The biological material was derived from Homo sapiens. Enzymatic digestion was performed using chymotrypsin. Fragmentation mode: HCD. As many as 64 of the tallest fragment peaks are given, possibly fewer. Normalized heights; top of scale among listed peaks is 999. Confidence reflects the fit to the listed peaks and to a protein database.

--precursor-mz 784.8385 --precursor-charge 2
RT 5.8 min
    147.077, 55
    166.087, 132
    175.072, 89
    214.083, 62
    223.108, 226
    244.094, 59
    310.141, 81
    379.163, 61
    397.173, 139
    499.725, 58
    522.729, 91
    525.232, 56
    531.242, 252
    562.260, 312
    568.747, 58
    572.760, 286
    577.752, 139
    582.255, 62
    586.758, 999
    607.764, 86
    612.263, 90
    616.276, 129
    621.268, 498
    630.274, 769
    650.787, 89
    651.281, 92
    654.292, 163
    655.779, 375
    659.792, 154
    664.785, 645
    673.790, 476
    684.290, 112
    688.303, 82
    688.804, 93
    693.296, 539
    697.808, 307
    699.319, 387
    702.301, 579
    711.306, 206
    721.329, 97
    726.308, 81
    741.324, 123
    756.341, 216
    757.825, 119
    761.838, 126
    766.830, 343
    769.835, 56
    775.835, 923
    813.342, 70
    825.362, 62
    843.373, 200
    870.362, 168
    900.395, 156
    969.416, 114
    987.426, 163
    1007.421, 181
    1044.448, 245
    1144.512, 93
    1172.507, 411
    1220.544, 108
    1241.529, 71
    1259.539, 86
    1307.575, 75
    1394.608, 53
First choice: SSSSGRHGSGSGQSSGF
Probability correct: 99%
PTMs: none | Molecular formula: C60H93N23O27 | Theoretical neutral mass: 1567.6611 Da | Mass error: +0.8 ppm | From protein: Hornerin (HRNR, Q86YZ3) | Taxon: Homo sapiens | Neutral mass: 1567.662 Da
Interpreted peaks:
    147.077, 55 a2
    166.087, 132 y1
    175.072, 89 b2
    214.083, 62 ?
    223.108, 226 y2
    244.094, 59 b3-H2O
    310.141, 81 y3
    379.163, 61 y4-H2O
    397.173, 139 y4
    499.725, 58 ?
    522.729, 91 b12++
    525.232, 56 y5
    531.242, 252 ?
    562.260, 312 b6
    568.747, 58 ?
    572.760, 286 ?
    577.752, 139 b13-H2O++
    582.255, 62 y6
    586.758, 999 b13++
    607.764, 86 ?
    612.263, 90 ?
    616.276, 129 ?
    621.268, 498 b14-H2O++
    630.274, 769 b14++
    650.787, 89 ?
    651.281, 92 y7-H2O
    654.292, 163 y14++
    655.779, 375 ?
    659.792, 154 ?
    664.785, 645 b15-H2O++
    673.790, 476 b15++
    684.290, 112 ?
    688.303, 82 ?
    688.804, 93 y15-H2O++
    693.296, 539 b16-H2O++
    697.808, 307 y15++
    699.319, 387 b7
    702.301, 579 b16++
    711.306, 206 ?
    721.329, 97 ?
    726.308, 81 y8
    741.324, 123 y16++
    756.341, 216 b8
    757.825, 119 ?
    761.838, 126 ?
    766.830, 343 ?
    769.835, 56 ?
    775.835, 923 precursor-H2O++
    813.342, 70 y9
    825.362, 62 b9-H2O
    843.373, 200 b9
    870.362, 168 y10
    900.395, 156 b10
    969.416, 114 b11-H2O
    987.426, 163 b11
    1007.421, 181 y11
    1044.448, 245 b12
    1144.512, 93 a13
    1172.507, 411 b13
    1220.544, 108 y13
    1241.529, 71 b14-H2O
    1259.539, 86 b14
    1307.575, 75 y14
    1394.608, 53 y15